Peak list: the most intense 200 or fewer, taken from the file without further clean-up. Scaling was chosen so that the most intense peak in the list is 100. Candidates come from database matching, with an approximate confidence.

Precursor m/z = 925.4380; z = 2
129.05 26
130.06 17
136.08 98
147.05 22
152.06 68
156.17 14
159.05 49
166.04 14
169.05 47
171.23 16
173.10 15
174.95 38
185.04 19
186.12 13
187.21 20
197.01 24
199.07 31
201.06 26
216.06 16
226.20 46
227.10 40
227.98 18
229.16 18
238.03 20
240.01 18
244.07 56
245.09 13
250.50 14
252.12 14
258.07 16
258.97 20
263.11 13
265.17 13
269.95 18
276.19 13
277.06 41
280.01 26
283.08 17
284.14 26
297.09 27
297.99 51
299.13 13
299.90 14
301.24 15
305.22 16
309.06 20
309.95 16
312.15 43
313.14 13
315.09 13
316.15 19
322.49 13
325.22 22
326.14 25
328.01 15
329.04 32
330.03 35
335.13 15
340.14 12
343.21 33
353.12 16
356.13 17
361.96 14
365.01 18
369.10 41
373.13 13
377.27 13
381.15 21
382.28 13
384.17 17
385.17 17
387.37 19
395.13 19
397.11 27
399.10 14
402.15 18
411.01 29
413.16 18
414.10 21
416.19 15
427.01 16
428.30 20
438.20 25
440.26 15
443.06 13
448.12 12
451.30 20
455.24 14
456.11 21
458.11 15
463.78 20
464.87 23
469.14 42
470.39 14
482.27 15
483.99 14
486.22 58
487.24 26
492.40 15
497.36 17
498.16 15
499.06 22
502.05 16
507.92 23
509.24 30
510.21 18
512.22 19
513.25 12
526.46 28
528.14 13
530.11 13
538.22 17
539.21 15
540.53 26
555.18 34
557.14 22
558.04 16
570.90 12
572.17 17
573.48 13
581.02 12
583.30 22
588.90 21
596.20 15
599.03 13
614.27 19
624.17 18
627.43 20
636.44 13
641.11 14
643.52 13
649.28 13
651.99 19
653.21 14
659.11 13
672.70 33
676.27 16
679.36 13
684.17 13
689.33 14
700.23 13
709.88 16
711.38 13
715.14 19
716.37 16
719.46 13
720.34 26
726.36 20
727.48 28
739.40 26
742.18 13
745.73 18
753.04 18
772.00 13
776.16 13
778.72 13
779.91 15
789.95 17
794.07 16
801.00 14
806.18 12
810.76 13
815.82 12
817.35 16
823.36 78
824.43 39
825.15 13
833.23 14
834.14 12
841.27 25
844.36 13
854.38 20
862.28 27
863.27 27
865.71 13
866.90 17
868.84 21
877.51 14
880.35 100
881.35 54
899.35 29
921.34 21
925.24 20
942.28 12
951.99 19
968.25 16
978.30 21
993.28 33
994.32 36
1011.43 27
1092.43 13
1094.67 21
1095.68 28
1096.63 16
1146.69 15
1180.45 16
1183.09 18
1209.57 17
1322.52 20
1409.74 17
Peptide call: ENVSDLTLGPGNS(+79.97)PITR
Reliability: 0.98
Calculated mass: 1848.8619 Da
Protein: AMMECR1-like protein (Ammecr1l, Q8JZZ6)
Precursor neutral mass: 1848.861 Da
Fragment annotation: y1+ at 174.95, y2+ at 276.19, y4+ at 486.22, y8+ at 921.34, y9+ at 978.30, b2+ at 244.07, b3+ at 343.21, y5-H3PO4+ at 555.18, y7-H3PO4+ at 726.36, y8-H3PO4+ at 823.36, y9-H3PO4+ at 880.35, y11-H3PO4+ at 1094.67, y14-H3PO4+ at 1409.74, b2-H2O+ at 226.20, b3-H2O+ at 325.22, b3-NH3+ at 326.14, b4-NH3+ at 413.16, b5-NH3+ at 528.14, b8-H2O+ at 854.38, a2+ at 216.06, a3+ at 315.09, a4+ at 402.15, y4+ isotope at 487.24, y9-H3PO4+ isotope at 881.35

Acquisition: Sample: Mus musculus. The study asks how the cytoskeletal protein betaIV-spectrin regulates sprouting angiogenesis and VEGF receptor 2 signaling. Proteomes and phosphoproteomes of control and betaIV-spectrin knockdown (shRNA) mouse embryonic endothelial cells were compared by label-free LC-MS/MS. Experimental condition: material: endothelial cells; extract: phosphopeptide enrichment, TiO2. The mass spectrometer was Orbitrap Fusion Lumos. MS2 resolution: low (0.5 m/z tolerance).